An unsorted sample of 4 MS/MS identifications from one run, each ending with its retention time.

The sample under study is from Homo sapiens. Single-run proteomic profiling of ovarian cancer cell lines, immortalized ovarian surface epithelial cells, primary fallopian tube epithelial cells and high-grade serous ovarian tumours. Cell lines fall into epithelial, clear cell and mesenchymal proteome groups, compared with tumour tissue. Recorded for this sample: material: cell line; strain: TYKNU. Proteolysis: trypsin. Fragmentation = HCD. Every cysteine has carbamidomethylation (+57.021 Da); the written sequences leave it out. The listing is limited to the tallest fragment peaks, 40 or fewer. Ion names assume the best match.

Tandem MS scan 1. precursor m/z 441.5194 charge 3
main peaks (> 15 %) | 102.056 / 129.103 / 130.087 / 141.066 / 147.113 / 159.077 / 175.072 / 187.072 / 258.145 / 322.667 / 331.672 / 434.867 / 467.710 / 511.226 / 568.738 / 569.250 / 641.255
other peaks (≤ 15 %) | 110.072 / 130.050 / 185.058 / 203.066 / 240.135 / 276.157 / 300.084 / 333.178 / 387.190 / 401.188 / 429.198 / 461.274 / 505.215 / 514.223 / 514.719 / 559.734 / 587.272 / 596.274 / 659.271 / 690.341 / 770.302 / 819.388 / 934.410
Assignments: y1+ +K = 147.11, y2+ +E = 276.16, y3+ +G = 333.18, y4+ +K = 461.27, y6+ +ND = 690.34, y7+ +E = 819.39, y8+ +D = 934.41, y8++ = 467.71, y9++ +S = 511.23, y10++ +D = 568.74, b2+ +DA = 187.07, y1-H2O+ = 129.10, y1-NH3+ = 130.09, y2-H2O+ = 258.15, y7-H2O++ = 401.19, y10-H2O++ = 559.73, a2+ = 159.08, int DS-CO = 175.07, int DS-H2O = 185.06, int DS = 203.07, imm(E) = 102.06
Likeliest peptide: DADSDENDKGEK (confidence 99%)
RT (min): 0.0

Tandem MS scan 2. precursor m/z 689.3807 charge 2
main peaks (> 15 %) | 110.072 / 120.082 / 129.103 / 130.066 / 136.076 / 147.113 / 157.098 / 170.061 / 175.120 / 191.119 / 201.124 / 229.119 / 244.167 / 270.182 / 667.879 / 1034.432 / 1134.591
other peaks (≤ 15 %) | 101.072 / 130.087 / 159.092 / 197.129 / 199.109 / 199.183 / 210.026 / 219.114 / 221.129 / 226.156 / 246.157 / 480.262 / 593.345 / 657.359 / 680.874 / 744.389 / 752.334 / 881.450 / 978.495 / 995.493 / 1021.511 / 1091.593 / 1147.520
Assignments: y1+ +K = 147.11, y2+ +P = 244.17, y7+ = 744.39, y8+ +H = 881.45, y9+ +N = 995.49, b1+ +(carb)-L = 157.10, b2+ +L = 270.18, b9+ = 1021.51, b10+ +I = 1134.59, y1-NH3+ = 130.09, y2-H2O+ = 226.16, a1+ = 129.10, imm(H) = 110.07
Likeliest peptide: (carb)-LLLNHASDNIPK (confidence 99%)
RT (min): 170.8

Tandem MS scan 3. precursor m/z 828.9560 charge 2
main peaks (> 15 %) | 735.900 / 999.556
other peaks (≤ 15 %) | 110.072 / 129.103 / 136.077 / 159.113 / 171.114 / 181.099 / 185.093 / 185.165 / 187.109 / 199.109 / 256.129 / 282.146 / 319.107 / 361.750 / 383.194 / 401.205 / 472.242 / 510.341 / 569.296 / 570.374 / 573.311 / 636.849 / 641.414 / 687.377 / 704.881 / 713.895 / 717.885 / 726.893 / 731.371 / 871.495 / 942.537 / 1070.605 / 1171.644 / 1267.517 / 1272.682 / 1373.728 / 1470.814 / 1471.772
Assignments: y5+ = 570.37, y6+ +A = 641.41, y8+ +TE = 871.50, y9+ +A = 942.54, y10+ +G = 999.56, y11+ +A = 1070.61, y12+ +T = 1171.64, y13+ +T = 1272.68, y13++ = 636.85, y14+ +T = 1373.73, y14++ = 687.38, y15+ +P = 1470.81, y15++ = 735.90, b2+ +SV = 187.11, y1-H2O+ = 129.10, y15-H2O++ = 726.89, b6-H2O+ = 569.30, a2+ = 159.11, int PT-CO = 171.11, int PT-H2O = 181.10, int PT = 199.11, int PTTT = 401.21, int PTTTA = 472.24
Likeliest peptide: SVPTTTAGATEAGPLRK (confidence 99%)
RT (min): 78.2

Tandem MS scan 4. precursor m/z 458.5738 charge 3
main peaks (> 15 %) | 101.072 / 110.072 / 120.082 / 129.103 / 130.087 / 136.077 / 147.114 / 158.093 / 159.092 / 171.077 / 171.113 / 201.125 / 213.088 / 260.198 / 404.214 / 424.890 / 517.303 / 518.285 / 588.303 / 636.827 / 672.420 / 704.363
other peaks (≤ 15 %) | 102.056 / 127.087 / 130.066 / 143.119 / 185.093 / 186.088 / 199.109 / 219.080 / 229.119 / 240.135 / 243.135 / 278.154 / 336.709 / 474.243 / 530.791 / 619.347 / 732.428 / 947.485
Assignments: y1+ +K = 147.11, y2+ +I = 260.20, y4+ +EE = 518.29, y5+ +W = 704.36, y7+ +DK = 947.49, y7++ = 474.24, y8++ +L = 530.79, y9++ +D = 588.30, y10++ +P = 636.83, y10+++ = 424.89, b2+ +TP = 199.11, y1-H2O+ = 129.10, y1-NH3+ = 130.09, a2+ = 171.11, int PD-CO = 185.09, int DL-CO = 201.13, int PD = 213.09, int DL = 229.12, int EI = 243.14, imm(E) = 102.06, imm(W) = 159.09
Likeliest peptide: TPDLDKWEEIK (confidence 99%)
RT (min): 137.3